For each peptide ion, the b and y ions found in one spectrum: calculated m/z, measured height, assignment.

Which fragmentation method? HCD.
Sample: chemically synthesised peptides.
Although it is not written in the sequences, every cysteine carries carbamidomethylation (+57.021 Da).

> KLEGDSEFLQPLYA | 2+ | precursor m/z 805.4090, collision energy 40
242.186 / 70 b2
253.118 / 1000 y2
366.202 / 50 y3
371.229 / 140 b3
428.250 / 40 b4
453.714 / 60 b8++
463.255 / 260 y4
543.277 / 230 b5
622.812 / 30 b11++
630.309 / 90 b6
759.352 / 630 b7
906.420 / 980 b8
1019.504 / 340 b9
1147.563 / 330 b10

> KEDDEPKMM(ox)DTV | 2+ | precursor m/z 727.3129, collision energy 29
118.086 / 57 y1
219.134 / 264 y2
258.145 / 184 b2
373.172 / 425 b3
481.196 / 149 y4
487.218 / 57 b8++
488.199 / 632 b4
560.736 / 379 b9++
612.237 / 184 y5
617.241 / 782 b5
618.250 / 885 b10++
668.773 / 448 b11++
714.294 / 92 b6
740.332 / 80 y6
837.384 / 1000 y7
842.389 / 276 b7
966.427 / 218 y8
973.430 / 218 b8
1081.454 / 184 y9
1120.465 / 92 b9
1196.481 / 368 y10
1235.492 / 69 b10
1325.524 / 230 y11

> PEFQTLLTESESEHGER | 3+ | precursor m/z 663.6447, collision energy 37
175.119 / 370 y1
227.103 / 1000 b2
249.625 / 150 y4++
357.662 / 60 y6++
361.183 / 400 y3
374.171 / 290 b3
465.699 / 170 y8++
498.242 / 580 y4
502.230 / 240 b4
580.744 / 120 y10++
603.277 / 270 b5
627.284 / 200 y5
637.286 / 50 y11++
714.317 / 580 y6
716.361 / 200 b6
744.352 / 70 y13++
829.445 / 60 b7
843.359 / 300 y7
930.391 / 820 y8
1059.434 / 400 y9
1160.481 / 750 y10
1273.566 / 330 y11
1386.650 / 90 y12
1487.697 / 90 y13

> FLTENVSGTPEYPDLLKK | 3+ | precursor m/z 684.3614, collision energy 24
147.113 / 30 y1
261.160 / 340 b2
275.208 / 30 y2
357.231 / 40 y6++
362.207 / 60 b3
388.292 / 10 y3
438.763 / 50 y7++
491.250 / 20 b4
501.376 / 20 y4
551.811 / 470 y9++
602.335 / 30 y10++
605.293 / 20 b5
630.845 / 40 y11++
674.361 / 240 y12++
704.361 / 50 b6
713.456 / 180 y6
723.896 / 80 y13++
780.917 / 190 y14++
791.393 / 10 b7
845.438 / 160 y15++
848.415 / 20 b8
876.519 / 80 y7
895.962 / 1000 y16++
949.463 / 40 b9
952.504 / 80 y17++
952.986 / 90 b17++
1005.562 / 30 y8
1102.614 / 210 y9
1175.558 / 20 b11
1260.683 / 20 y11
1347.715 / 40 y12

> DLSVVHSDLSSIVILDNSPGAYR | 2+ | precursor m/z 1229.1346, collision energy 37
175.119 / 320 y1
229.118 / 340 b2
316.150 / 480 b3
338.182 / 60 y2
415.219 / 190 b4
466.241 / 110 y4
514.287 / 80 b5
563.294 / 250 y5
650.326 / 200 y6
651.346 / 120 b6
738.378 / 90 b7
764.369 / 1000 y7
853.405 / 220 b8
879.396 / 260 y8
966.489 / 80 b9
972.495 / 70 y18++
992.480 / 430 y9
1105.564 / 340 y10
1204.632 / 360 y11
1317.716 / 150 y12
1404.748 / 240 y13
1491.780 / 340 y14
1604.864 / 210 y15
1719.891 / 150 y16
1806.923 / 310 y17
1807.944 / 150 b17
1943.982 / 130 y18

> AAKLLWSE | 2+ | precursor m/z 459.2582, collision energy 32
143.081 / 150 b2
148.060 / 1000 y1
235.092 / 900 y2
271.176 / 130 b3
384.261 / 480 b4
421.172 / 110 y3
497.345 / 440 b5
534.256 / 30 y4
683.424 / 190 b6
770.456 / 100 b7
775.435 / 220 y6
846.472 / 80 y7

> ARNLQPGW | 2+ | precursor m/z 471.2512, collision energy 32
205.097 / 190 y1
228.146 / 10 b2
262.119 / 210 y2
292.169 / 30 b5++
340.696 / 20 b6++
342.188 / 80 b3
359.171 / 480 y3
455.272 / 140 b4
583.331 / 1000 b5
737.405 / 180 b7

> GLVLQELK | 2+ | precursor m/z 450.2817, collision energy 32
147.113 / 150 y1
171.113 / 630 b2
260.197 / 290 y2
270.181 / 210 b3
315.695 / 20 y5++
365.229 / 30 y6++
389.239 / 210 y3
517.298 / 410 y4
630.382 / 1000 y5
729.451 / 720 y6

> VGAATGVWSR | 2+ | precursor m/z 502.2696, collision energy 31
157.097 / 530 b2
175.119 / 430 y1
228.134 / 610 b3
262.151 / 90 y2
299.171 / 190 b4
353.188 / 70 y6++
388.706 / 30 y7++
400.219 / 70 b5
424.225 / 20 y8++
448.230 / 320 y3
452.735 / 30 y9++
457.241 / 120 b6
547.299 / 140 y4
604.320 / 870 y5
705.368 / 1000 y6
776.405 / 580 y7
829.420 / 30 b9
847.442 / 340 y8
904.464 / 730 y9

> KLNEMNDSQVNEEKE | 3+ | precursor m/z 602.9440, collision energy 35
148.060 / 234 y1
242.186 / 117 b2
276.155 / 727 y2
324.645 / 26 y5++
356.229 / 156 b3
365.681 / 39 b6++
405.198 / 390 y3
423.195 / 221 b7++
466.711 / 143 b8++
485.272 / 390 b4
534.241 / 221 y4
616.312 / 416 b5
648.284 / 1000 y5
730.355 / 273 b6
747.352 / 714 y6
845.382 / 623 b7
875.411 / 156 y7
932.414 / 182 b8
962.443 / 156 y8
1060.473 / 351 b9
1077.469 / 26 y9
1159.541 / 39 b10